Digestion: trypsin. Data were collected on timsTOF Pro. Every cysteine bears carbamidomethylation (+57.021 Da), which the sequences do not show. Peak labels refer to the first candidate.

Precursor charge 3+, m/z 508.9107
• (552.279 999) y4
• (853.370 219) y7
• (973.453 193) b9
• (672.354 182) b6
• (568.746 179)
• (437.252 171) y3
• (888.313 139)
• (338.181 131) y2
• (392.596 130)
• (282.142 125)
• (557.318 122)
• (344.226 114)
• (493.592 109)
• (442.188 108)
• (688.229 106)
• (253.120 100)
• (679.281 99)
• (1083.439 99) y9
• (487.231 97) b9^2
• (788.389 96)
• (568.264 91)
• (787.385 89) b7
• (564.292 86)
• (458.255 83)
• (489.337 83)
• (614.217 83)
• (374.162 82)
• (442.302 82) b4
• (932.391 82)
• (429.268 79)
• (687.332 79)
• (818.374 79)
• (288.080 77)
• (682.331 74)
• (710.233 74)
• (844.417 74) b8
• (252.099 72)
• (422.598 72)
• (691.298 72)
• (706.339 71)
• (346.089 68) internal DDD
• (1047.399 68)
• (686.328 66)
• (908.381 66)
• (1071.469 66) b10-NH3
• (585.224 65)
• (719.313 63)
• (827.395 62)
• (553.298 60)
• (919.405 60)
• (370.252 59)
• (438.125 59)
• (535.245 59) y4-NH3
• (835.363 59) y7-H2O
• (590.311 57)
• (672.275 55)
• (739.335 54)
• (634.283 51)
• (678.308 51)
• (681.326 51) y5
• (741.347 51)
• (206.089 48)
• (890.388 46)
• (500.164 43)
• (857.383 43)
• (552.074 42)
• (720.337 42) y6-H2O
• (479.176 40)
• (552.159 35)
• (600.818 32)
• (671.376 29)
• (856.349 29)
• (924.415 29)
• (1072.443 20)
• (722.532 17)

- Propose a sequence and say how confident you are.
  TKLVDDDGEDVYR [almost certain]

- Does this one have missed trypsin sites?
  1 in total, after K2.

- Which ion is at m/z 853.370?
  m/z 853.370 corresponds to y7, i.e. the last 7 residues (DGEDVYR), charge 1+.